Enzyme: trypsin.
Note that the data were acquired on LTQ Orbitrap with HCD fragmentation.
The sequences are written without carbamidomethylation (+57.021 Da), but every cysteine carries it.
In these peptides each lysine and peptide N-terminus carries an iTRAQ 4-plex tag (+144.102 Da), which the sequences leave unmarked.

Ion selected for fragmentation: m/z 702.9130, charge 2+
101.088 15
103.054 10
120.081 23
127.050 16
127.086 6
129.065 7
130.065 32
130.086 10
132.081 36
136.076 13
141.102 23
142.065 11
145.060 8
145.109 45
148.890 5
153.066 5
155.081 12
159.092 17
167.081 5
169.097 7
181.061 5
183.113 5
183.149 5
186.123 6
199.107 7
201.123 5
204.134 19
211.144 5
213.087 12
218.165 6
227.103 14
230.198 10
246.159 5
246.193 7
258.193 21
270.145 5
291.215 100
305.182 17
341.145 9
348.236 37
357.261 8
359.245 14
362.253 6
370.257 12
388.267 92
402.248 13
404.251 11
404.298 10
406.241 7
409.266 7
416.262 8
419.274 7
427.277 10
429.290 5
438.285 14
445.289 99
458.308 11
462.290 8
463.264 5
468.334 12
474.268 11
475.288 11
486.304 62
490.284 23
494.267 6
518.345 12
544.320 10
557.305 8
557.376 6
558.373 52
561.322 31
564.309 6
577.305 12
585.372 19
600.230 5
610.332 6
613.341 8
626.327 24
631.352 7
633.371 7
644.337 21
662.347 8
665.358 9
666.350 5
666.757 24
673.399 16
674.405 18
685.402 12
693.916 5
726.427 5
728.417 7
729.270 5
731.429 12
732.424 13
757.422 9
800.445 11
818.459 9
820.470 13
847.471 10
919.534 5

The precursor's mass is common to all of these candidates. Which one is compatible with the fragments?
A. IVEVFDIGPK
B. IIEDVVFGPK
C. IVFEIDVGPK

A fits best.

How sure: 90%
Peak identities:
F immonium 120.08
tag ion 145.11
a1 230.20
b1 258.19
y1 291.22
b2 357.26
y2-H2O 370.26
y2 388.27
y3-H2O 427.28
y3 445.29
a3 458.31
b3 486.30
a4 557.38
y4 558.37
b4 585.37
y5 673.40
prec-H2O^2+ 693.92
y6 820.47
b6 847.47
y7 919.53